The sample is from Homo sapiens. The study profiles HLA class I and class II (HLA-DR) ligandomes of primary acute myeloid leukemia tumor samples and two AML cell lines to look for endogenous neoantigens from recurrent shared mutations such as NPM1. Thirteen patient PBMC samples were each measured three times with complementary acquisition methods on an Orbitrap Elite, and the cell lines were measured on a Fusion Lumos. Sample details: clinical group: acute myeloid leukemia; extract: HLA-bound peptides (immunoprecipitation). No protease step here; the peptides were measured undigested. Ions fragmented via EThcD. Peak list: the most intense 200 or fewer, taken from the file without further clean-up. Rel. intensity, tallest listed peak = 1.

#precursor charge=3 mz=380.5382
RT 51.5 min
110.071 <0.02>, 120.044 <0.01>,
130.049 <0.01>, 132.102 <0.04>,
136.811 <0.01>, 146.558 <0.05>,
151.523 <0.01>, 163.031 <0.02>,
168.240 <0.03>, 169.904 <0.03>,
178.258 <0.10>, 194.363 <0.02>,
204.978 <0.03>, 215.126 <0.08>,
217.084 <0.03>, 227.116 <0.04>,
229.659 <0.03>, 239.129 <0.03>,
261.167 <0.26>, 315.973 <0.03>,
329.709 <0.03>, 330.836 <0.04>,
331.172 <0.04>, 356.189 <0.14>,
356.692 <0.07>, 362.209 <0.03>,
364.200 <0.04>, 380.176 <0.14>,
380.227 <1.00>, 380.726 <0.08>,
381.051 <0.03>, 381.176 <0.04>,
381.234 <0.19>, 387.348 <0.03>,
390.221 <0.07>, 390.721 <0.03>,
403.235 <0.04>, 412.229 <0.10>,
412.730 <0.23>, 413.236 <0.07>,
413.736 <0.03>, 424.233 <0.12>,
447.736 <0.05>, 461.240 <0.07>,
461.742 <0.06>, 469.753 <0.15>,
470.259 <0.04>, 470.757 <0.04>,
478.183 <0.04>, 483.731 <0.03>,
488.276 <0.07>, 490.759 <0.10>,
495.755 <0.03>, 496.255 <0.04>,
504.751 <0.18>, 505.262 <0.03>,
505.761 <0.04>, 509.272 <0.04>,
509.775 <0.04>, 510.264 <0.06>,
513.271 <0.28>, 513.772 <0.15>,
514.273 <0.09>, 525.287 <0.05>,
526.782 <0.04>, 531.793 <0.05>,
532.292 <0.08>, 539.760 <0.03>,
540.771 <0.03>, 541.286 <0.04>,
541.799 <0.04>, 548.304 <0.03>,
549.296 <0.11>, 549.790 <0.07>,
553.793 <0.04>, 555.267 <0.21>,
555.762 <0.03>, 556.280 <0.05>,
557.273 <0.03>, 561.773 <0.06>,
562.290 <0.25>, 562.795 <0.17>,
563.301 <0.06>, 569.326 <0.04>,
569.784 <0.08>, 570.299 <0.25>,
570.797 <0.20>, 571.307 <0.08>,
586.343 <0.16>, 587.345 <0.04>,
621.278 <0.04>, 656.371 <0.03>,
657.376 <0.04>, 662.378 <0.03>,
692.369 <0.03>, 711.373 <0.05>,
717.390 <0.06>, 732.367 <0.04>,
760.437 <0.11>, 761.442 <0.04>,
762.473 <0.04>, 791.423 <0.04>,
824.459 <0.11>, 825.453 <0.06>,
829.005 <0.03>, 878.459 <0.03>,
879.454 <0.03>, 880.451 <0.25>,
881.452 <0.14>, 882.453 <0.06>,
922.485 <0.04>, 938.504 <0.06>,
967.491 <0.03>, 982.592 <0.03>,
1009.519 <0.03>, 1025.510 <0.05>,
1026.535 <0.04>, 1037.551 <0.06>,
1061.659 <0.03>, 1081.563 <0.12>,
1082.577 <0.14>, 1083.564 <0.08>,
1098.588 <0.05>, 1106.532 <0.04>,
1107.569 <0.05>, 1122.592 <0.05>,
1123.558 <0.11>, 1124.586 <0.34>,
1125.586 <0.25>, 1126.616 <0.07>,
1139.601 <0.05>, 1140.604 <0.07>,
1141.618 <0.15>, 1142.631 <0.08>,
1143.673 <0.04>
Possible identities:
1) SRYMRINSL 99%
PTMs: none
Molecular formula: C48H82N16O14S
Calculated mass: 1138.5917 Da
Precursor mass error: +0.9 ppm
Matched intensity: 31%
Backbone bonds with an ion: 8 of 8
Source protein: N-acetylglucosaminyl-phosphatidylinositol de-N-acetylase (PIGL, Q9Y2B2)
Taxon: Homo sapiens
Order not shown by the fragments: none
Peak annotations: 132.102 -> y1 | 227.116 -> b2-NH3 | 261.167 -> c2 | 356.189 -> c5++ | 356.692 -> c5++ isotope | 412.730 -> c6++ | 413.236 -> c6++ isotope | 413.736 -> c6++ 2nd isotope | 424.233 -> c3 | 461.240 -> b7++ | 461.742 -> b7++ isotope | 469.753 -> c7++ | 470.259 -> c7++ isotope | 470.757 -> c7++ 2nd isotope | 495.755 -> b8-H2O++ | 496.255 -> b8-H2O++ isotope | 504.751 -> b8++ | 513.271 -> c8++ | 513.772 -> c8++ isotope | 514.273 -> c8++ 2nd isotope | 526.782 -> y8++ | 586.343 -> z5 | 587.345 -> z5 isotope | 711.373 -> c5 | 717.390 -> z6 | 824.459 -> c6 | 878.459 -> y7-H2O | 879.454 -> y7-NH3 | 880.451 -> z7 | 881.452 -> z7+H | 882.453 -> z7+H isotope | 938.504 -> c7 | 1037.551 -> z8+H | 1139.601 -> precursor | 1140.604 -> precursor isotope